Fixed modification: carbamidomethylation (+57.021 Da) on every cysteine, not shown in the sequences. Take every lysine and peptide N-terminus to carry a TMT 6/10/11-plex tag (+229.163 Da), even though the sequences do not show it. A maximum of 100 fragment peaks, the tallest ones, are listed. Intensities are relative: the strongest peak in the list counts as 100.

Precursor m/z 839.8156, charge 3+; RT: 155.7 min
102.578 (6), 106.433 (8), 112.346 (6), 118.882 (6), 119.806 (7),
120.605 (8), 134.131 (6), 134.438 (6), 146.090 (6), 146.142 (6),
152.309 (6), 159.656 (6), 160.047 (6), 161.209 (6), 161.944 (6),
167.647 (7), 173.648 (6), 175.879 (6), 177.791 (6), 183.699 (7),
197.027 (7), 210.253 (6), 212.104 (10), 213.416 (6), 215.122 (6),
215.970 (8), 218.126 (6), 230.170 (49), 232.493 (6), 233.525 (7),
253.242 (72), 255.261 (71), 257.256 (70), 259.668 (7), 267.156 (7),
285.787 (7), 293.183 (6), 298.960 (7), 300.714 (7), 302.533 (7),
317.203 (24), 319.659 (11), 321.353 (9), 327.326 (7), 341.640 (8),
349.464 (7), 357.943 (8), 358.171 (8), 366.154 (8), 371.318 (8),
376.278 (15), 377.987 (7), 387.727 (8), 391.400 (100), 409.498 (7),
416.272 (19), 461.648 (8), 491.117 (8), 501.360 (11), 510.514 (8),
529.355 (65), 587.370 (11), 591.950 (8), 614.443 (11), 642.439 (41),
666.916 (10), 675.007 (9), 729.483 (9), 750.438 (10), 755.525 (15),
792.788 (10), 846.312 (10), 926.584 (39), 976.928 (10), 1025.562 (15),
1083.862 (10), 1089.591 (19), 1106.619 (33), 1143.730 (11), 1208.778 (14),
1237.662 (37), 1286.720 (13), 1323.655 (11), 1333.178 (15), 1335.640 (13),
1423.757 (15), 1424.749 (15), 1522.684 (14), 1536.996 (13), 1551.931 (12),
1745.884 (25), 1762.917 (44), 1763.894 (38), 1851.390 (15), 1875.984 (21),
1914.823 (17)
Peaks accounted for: 529.355 (b3) | 230.170 (tag ion) | 1762.917 (y15) | 642.439 (b4) | 926.584 (b8) | 1237.662 (y8) | 1106.619 (y7) | 1745.884 (y15-NH3) | 317.203 (b1) | 416.272 (b2) | 1089.591 (y7-NH3) | 1424.749 (y10 iso1) | 376.278 (y1) | 1423.757 (y10) | 755.525 (b5) | 501.360 (a3) | 614.443 (a4) | 212.104 (int(GGP)) | 729.483 (y4-NH3)
Top candidate: SVLIIGGGPASVMCAETLRK
Reliability: 0.99
Modified residues: only the fixed ones | Formula: C104[13C]8H195N27[15N]2O31S2 | Mass error: +1.0 ppm | Bond coverage: 10 of 19 | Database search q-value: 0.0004 | Species: Mytilus galloprovincialis | Residues whose order the peaks leave open: P9-A10, S11-V12, C14-R19

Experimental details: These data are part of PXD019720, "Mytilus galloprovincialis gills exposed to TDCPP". Taxonomy: Mytilus galloprovincialis. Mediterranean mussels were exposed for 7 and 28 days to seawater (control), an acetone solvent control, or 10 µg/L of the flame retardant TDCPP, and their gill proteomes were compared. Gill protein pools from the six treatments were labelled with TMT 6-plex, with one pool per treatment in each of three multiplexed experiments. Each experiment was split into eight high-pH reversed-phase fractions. The sample: run type: fraction series; material: gills; mixed conditions: control, solvent control (acetone) and TDCPP 10 µg/L at 7 and 28 days; extract: high pH reversed-phase peptide fraction; fraction: fraction 8. Digestion enzyme: trypsin. Spectra were acquired on LTQ Orbitrap Elite.